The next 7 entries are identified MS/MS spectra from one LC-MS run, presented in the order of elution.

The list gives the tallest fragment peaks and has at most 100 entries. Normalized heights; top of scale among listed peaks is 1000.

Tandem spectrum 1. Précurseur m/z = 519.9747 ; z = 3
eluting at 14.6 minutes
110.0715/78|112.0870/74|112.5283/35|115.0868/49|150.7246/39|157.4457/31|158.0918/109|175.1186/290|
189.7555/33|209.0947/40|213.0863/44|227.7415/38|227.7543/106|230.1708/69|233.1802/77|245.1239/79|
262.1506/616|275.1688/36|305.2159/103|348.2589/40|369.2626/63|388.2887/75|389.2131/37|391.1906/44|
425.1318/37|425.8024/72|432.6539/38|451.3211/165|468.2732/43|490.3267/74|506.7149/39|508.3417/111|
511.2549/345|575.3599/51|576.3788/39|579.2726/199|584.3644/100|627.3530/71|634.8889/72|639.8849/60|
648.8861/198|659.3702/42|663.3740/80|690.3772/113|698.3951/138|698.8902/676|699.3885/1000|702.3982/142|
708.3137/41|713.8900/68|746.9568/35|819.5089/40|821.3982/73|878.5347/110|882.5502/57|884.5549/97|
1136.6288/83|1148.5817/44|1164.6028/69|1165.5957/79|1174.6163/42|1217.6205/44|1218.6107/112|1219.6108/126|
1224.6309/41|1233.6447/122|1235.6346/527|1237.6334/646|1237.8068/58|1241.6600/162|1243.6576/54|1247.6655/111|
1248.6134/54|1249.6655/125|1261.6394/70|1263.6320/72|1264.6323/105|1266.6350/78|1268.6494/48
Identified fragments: R-NH3 immonium at 112.0870, y1-NH3 at 158.0918, y1 at 175.1186, y2-NH3 at 245.1239, y2 at 262.1506, cleaved tag at 305.2159, b1 2+ at 369.2626, y3 at 391.1906, b2 2+ at 425.8024, b3 2+ at 490.3267, b5-H2O 2+ at 575.3599, y5 at 579.2726, b5 2+ at 584.3644, b6-H2O 2+ at 639.8849, b6 2+ at 648.8861, y6 at 708.3137, y7 at 821.3982
Peptide call: [TMTpro]-K[TMTpro]LESTESR (0.99)
Bond coverage: 6 of 7 | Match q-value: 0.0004 | Source protein: Prelamin-A/C (LMNA, P02545) | Protein positions: 420-427 | Observed mass: 1556.902 Da

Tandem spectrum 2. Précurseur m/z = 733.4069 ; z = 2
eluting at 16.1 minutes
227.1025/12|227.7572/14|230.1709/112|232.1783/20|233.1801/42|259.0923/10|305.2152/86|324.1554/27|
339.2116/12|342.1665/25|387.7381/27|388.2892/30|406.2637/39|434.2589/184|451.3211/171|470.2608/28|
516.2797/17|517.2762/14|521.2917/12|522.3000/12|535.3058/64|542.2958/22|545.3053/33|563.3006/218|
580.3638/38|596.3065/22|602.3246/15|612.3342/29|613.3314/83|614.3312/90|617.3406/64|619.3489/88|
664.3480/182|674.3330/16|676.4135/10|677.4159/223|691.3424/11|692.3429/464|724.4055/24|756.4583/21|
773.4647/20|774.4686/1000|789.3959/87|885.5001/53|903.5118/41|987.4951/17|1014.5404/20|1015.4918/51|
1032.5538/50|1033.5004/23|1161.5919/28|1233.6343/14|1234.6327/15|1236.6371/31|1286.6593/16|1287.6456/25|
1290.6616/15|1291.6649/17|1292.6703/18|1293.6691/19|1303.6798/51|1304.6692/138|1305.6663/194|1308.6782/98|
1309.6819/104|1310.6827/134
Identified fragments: internal EP at 227.1025, internal EE at 259.0923, cleaved tag at 305.2152, internal EPP at 324.1554, y4 2+ at 387.7381, a1 at 406.2637, b1 at 434.2589, y1 at 451.3211, a2 at 535.3058, b2 at 563.3006, y2 at 580.3638, a3 at 664.3480, b3-H2O at 674.3330, y3 at 677.4159, b3 at 692.3429, parent-H2O 2+ at 724.4055, y4-H2O at 756.4583, y4 at 774.4686, b4 at 789.3959, y5-H2O at 885.5001, y5 at 903.5118, a6 at 987.4951, y6-H2O at 1014.5404, b6 at 1015.4918, y6 at 1032.5538
Peptide call: [TMTpro]-EEEPPEK[TMTpro] (0.99)
Bond coverage: 6 of 6 | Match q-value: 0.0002 | Source protein: SAP domain-containing ribonucleoprotein (SARNP, P82979) | Protein positions: 74-80 | Observed mass: 1464.799 Da

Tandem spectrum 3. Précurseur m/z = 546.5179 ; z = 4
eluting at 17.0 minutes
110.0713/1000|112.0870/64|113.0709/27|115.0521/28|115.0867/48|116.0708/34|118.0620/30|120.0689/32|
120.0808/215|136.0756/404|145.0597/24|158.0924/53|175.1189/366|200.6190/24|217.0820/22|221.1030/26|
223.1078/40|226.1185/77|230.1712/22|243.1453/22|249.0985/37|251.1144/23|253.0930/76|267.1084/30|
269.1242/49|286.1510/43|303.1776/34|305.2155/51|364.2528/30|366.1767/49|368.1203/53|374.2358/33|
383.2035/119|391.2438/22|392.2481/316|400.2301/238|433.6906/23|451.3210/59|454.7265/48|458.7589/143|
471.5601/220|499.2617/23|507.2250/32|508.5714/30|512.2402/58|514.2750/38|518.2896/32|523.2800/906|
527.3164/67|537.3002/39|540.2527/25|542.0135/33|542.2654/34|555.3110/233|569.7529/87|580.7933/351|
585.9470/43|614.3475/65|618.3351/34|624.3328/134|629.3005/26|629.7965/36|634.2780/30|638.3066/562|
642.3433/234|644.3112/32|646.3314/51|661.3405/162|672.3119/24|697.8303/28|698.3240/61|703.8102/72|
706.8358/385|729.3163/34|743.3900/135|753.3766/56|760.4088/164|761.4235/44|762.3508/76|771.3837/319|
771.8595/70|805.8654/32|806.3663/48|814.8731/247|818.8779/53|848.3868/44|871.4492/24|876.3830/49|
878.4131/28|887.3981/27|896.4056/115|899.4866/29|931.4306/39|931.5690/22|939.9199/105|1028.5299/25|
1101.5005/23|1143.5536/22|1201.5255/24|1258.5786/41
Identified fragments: H immonium at 110.0713, R-NH3 immonium at 112.0870, F immonium at 120.0808, Y immonium at 136.0756, y1-NH3 at 158.0924, y1 at 175.1189, y3 2+ at 200.6190, internal SE at 217.0820, internal PQ at 226.1185, internal EH-H2O at 249.0985, internal HD at 253.0930, internal EH at 267.1084, y2-NH3 at 286.1510, y2 at 303.1776, cleaved tag at 305.2155, a1 at 364.2528, internal HDD at 368.1203, y3-NH3 at 383.2035, b1 at 392.2481, y3 at 400.2301, b5 2+ at 454.7265, y7 2+ at 458.7589, y11 3+ at 471.5601, internal ERVN at 499.2617, b6 2+ at 512.2402, y8-H2O 2+ at 514.2750, y8 2+ at 523.2800, a2 at 527.3164, b2-H2O at 537.3002, parent-H2O 4+ at 542.0135, parent-H2O 4+ isotope at 542.2654, b2 at 555.3110, b7 2+ at 569.7529, y9 2+ at 580.7933, a3 at 614.3475, b3-H2O at 624.3328, y10-H2O 2+ at 629.3005, y10-NH3 2+ at 629.7965, b8 2+ at 634.2780, y10 2+ at 638.3066, b3 at 642.3433, y5-NH3 at 644.3112, y5 at 661.3405, y11-H2O 2+ at 697.8303, y11-NH3 2+ at 698.3240, b9-NH3 2+ at 703.8102, y11 2+ at 706.8358, y6-NH3 at 743.3900, b4-H2O at 753.3766, y6 at 760.4088, y12-H2O 2+ at 762.3508, b4 at 771.3837, y13-H2O 2+ at 805.8654, y13-NH3 2+ at 806.3663, y13 2+ at 814.8731, b11 2+ at 818.8779, y14-H2O 2+ at 887.3981, y14 2+ at 896.4056, y7-NH3 at 899.4866, y8-NH3 at 1028.5299, y9-NH3 at 1143.5536, y10-NH3 at 1258.5786
Peptide call: [TMTpro]-SYSEHDDERVNFPQR (0.99)
Bond coverage: 14 of 14 | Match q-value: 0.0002 | Source protein: Nuclear RNA export factor 1 (NXF1, Q9UBU9) | Protein positions: 7-21 | Observed mass: 2182.042 Da

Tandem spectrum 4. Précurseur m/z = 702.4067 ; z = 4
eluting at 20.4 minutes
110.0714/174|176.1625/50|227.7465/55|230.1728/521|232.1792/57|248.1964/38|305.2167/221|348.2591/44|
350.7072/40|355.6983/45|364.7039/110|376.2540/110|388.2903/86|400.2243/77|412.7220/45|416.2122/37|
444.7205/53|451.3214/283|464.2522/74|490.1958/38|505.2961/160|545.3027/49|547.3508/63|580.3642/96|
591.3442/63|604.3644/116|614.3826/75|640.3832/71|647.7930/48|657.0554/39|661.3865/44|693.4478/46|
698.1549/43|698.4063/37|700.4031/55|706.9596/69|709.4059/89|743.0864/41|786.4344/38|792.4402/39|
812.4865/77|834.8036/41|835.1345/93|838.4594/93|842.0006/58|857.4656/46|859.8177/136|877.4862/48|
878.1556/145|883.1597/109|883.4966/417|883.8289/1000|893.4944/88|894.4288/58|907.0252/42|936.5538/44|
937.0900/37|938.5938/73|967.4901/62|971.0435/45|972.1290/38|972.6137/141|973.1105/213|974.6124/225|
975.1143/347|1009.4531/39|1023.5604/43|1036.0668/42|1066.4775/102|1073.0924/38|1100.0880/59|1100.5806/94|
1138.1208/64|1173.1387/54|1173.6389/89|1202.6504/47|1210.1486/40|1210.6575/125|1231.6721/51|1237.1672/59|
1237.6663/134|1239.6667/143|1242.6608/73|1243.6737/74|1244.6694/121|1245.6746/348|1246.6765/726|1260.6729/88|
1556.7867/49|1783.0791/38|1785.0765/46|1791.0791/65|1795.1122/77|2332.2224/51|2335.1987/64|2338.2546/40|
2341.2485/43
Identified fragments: cleaved tag at 305.2167, a1 at 348.2591, b1 at 376.2540, y1 at 451.3214, b2 at 505.2961, b5 2+ at 547.3508, y2 at 580.3642, b3 at 604.3644, b7 2+ at 640.3832, b10 3+ at 657.0554, b4 at 661.3865, parent-NH3 4+ at 698.1549, parent-NH3 4+ isotope at 698.4063, y6 2+ at 700.4031, y3 at 709.4059, b12 3+ at 743.0864, y9 2+ at 857.4656, y5 at 967.4901
Peptide call: [TMTpro]-AEVGK[TMTpro]GEQK[TMTpro]EEEEK[TMTpro] (0.90)
Bond coverage: 12 of 13 | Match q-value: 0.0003 | Source protein: Neurofilament medium polypeptide (NEFM, P07197) | Protein positions: 694-707 | Observed mass: 2805.598 Da

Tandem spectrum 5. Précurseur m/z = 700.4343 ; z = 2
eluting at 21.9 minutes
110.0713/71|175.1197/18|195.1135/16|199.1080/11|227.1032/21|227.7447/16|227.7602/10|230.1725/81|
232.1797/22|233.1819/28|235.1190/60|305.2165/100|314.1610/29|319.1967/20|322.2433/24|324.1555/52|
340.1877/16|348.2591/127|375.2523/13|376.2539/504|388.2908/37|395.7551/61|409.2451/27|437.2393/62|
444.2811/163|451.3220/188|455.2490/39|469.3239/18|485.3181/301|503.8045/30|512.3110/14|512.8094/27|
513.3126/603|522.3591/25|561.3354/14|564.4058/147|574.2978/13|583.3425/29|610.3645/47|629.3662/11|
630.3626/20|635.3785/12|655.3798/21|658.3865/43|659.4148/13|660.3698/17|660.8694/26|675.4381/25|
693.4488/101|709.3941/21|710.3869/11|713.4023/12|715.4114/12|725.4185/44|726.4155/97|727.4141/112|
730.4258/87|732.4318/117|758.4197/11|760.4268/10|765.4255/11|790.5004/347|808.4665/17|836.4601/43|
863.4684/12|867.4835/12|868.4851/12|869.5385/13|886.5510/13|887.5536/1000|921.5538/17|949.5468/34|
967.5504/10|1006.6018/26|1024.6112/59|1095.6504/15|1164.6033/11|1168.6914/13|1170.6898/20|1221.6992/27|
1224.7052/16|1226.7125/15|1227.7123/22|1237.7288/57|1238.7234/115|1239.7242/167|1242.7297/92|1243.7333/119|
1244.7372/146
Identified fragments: H immonium at 110.0713, internal PP at 195.1135, internal PE-CO at 199.1080, internal PE at 227.1032, internal HP at 235.1190, cleaved tag at 305.2165, internal PPE at 324.1555, internal PEL at 340.1877, a1 at 348.2591, b1 at 376.2539, y4 2+ at 395.7551, internal PPEL at 437.2393, y5 2+ at 444.2811, y1 at 451.3220, a2 at 485.3181, y6-H2O 2+ at 503.8045, y6 2+ at 512.8094, b2 at 513.3126, y2 at 564.4058, b3 at 610.3645, y3-H2O at 675.4381, y3 at 693.4488, y4 at 790.5004, a5 at 808.4665, b5 at 836.4601, y5-H2O at 869.5385, y5 at 887.5536, a6 at 921.5538, b6 at 949.5468, y6-H2O at 1006.6018, y6 at 1024.6112
Peptide call: [TMTpro]-AHPPELK[TMTpro] (0.99)
Bond coverage: 6 of 6 | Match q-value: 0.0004 | Observed mass: 1398.854 Da

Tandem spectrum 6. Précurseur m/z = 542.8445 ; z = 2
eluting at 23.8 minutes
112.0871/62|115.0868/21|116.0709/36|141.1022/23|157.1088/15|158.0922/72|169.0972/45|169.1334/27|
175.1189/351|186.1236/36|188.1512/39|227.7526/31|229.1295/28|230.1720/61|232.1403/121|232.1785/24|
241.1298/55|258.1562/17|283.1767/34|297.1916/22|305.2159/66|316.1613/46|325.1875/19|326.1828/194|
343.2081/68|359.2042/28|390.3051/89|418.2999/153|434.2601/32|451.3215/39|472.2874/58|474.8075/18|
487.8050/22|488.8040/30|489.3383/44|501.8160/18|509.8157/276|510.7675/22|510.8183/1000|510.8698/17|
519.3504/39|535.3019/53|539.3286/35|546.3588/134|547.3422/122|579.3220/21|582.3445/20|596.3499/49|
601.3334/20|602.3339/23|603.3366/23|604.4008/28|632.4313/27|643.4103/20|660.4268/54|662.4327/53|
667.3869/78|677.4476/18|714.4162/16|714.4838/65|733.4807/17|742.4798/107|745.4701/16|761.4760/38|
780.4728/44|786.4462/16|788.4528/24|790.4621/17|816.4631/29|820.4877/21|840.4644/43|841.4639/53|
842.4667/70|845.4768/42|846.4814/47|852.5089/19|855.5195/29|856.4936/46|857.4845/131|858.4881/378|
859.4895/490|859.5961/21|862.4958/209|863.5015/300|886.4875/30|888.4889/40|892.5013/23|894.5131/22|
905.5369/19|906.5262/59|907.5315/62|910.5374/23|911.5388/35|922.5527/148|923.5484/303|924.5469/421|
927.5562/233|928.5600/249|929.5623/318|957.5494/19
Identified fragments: R-NH3 immonium at 112.0871, y1-H2O at 157.1088, y1-NH3 at 158.0922, y1 at 175.1189, y2-NH3 at 229.1295, cleaved tag at 305.2159, y3-NH3 at 326.1828, y3 at 343.2081, a1 at 390.3051, b1 at 418.2999, b2 at 489.3383, y5 at 539.3286, b3 at 546.3588, y6-NH3 at 579.3220, y6 at 596.3499, b4 at 643.4103, y7 at 667.3869, a5 at 714.4838, b5 at 742.4798
Peptide call: [TMTpro]-LAGPVPAR (0.98)
Bond coverage: 6 of 7 | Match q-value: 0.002 | Source protein: Dynein axonemal assembly factor 5 (DNAAF5, Q86Y56) | Protein positions: 125-132 | Observed mass: 1083.674 Da

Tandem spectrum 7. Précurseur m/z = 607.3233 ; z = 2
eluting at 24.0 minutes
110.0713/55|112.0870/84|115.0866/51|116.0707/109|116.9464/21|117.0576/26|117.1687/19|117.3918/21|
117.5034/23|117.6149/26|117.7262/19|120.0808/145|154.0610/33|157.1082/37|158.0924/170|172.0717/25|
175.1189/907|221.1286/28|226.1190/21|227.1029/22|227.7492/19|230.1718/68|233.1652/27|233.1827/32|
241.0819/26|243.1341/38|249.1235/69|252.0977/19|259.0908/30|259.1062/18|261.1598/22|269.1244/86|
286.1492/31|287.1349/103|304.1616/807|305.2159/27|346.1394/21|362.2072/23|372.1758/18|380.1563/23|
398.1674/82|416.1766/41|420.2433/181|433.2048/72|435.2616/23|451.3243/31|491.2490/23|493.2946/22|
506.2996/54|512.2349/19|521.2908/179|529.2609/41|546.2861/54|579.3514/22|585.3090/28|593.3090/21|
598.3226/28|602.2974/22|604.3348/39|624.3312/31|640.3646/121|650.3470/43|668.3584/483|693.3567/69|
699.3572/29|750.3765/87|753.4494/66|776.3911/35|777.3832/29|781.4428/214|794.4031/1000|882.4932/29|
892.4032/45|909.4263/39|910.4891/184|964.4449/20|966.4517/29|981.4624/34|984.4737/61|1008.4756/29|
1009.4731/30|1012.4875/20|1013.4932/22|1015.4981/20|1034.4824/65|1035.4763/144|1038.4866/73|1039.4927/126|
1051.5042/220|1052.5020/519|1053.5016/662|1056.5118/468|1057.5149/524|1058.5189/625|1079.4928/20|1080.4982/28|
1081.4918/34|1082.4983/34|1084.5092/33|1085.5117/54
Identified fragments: R-NH3 immonium at 112.0870, F immonium at 120.0808, y1-H2O at 157.1082, y1-NH3 at 158.0924, y1 at 175.1189, internal TF-CO at 221.1286, internal FI-CO at 233.1652, internal EE-H2O at 241.0819, internal IE at 243.1341, internal TF at 249.1235, internal EE at 259.0908, internal FI at 261.1598, y2-H2O at 286.1492, y2-NH3 at 287.1349, y2 at 304.1616, cleaved tag at 305.2159, internal TFI at 362.2072, internal IEE at 372.1758, y3-NH3 at 416.1766, b1 at 420.2433, y3 at 433.2048, internal TFIE at 491.2490, a2 at 493.2946, b2 at 521.2908, y4-NH3 at 529.2609, y4 at 546.2861, parent-H2O 2+ at 598.3226, a3 at 640.3646, b3-H2O at 650.3470, b3 at 668.3584, y5 at 693.3567, a4 at 753.4494, y6-H2O at 776.3911, y6-NH3 at 777.3832, b4 at 781.4428, y6 at 794.4031, a5 at 882.4932, b5 at 910.4891
Peptide call: [TMTpro]-DTFIEER (0.99)
Bond coverage: 6 of 6 | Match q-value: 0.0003 | Source protein: CTTNBP2 N-terminal-like protein (CTTNBP2NL, Q9P2B4) | Protein positions: 38-44 | Observed mass: 1212.632 Da

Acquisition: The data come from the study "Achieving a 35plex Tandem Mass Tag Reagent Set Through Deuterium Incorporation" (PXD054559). Sample from Homo sapiens. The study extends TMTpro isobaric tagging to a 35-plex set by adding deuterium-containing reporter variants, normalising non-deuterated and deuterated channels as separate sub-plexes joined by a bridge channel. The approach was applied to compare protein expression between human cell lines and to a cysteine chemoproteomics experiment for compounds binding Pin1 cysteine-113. Digestion protease: trypsin. Tandem mass spectra were obtained by HCD.